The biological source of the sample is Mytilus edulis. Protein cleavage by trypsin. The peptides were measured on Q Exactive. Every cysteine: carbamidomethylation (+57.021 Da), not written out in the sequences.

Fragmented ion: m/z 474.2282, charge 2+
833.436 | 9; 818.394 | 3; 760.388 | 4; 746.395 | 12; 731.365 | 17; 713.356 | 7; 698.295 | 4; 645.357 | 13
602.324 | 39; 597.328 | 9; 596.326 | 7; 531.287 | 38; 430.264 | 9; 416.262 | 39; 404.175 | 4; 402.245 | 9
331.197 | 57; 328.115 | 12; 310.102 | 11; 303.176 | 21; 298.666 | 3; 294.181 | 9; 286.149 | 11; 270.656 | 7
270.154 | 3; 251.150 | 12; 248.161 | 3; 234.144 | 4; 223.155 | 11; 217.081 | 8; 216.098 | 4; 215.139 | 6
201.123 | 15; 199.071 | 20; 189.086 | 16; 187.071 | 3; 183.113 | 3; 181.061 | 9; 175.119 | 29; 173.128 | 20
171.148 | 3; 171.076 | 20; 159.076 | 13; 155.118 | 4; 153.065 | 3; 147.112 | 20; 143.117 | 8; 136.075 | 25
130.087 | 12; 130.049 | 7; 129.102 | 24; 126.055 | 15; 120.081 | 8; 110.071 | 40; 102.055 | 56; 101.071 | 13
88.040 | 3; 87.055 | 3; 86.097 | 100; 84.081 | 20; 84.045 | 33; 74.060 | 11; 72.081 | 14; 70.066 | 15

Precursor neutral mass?
946.442 Da, found by subtracting 1.00728 from the m/z and multiplying the difference by 2.

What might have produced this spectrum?
ESEADLQR
P(correct): 0.90
Next best: -

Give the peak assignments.
84.05 = immonium E-H2O, 86.10 = immonium L/I, 88.04 = immonium D, 101.07 = immonium Q, 102.06 = a1, 159.08 = internal AD-CO, 175.12 = y1, 187.07 = internal AD, 189.09 = a2, 199.07 = b2-H2O, 217.08 = b2, 286.15 = y2-NH3, 303.18 = y2, 328.12 = b3-H2O, 416.26 = y3, 531.29 = y4, 602.32 = y5, 713.36 = y6-H2O, 731.37 = y6, 818.39 = y7

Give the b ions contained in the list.
b2.

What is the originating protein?
SEPT7 (MEDL_45425, A0A8S3TVI5), residues 563 to 570.